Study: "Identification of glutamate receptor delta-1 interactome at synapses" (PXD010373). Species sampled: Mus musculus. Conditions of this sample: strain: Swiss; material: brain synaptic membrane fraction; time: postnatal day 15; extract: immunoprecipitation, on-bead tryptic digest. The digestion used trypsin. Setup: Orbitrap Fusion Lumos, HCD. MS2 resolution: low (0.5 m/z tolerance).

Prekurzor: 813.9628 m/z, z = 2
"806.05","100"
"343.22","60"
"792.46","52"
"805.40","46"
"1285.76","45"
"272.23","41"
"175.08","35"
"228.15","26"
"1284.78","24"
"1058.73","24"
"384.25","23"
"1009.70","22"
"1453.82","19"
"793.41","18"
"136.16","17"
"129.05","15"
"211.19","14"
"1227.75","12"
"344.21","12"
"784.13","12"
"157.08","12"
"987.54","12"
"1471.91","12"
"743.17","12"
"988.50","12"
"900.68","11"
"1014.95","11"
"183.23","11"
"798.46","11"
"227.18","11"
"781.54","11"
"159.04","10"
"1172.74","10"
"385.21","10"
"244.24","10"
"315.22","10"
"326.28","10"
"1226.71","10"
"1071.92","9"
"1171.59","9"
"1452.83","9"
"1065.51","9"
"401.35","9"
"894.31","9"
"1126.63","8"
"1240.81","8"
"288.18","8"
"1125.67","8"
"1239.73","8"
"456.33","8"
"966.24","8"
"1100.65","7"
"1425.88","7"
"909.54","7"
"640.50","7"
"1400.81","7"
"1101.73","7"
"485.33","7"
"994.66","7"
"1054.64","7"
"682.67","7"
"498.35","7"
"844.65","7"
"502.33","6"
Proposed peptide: RADLAISAITITPER (secure)
Modifications: none | Calculated monoisotopic mass: 1625.9101 Da | Organism: Mus musculus | Measured neutral mass: 1625.911 Da | Stretches of unproven order: R1-A2, S7-A8, I9-I11, P13-E14
What each peak is:
129.05 → a(1)
157.08 → y(1)-H2O
175.08 → y(1)
211.19 → b(2)-NH3
228.15 → b(2)
315.22 → a(3)
326.28 → b(3)-NH3
343.22 → b(3)
384.25 → y(3)-NH3
401.35 → y(3)
456.33 → b(4)
502.33 → y(4)
640.50 → b(6)
798.46 → b(8)
805.40 → precursor-H2O++
987.54 → y(9)
994.66 → b(10)-H2O
1100.65 → y(10)
1125.67 → b(11)
1171.59 → y(11)
1226.71 → b(12)
1284.78 → y(12)
1452.83 → b(14)
1453.82 → y(14)-NH3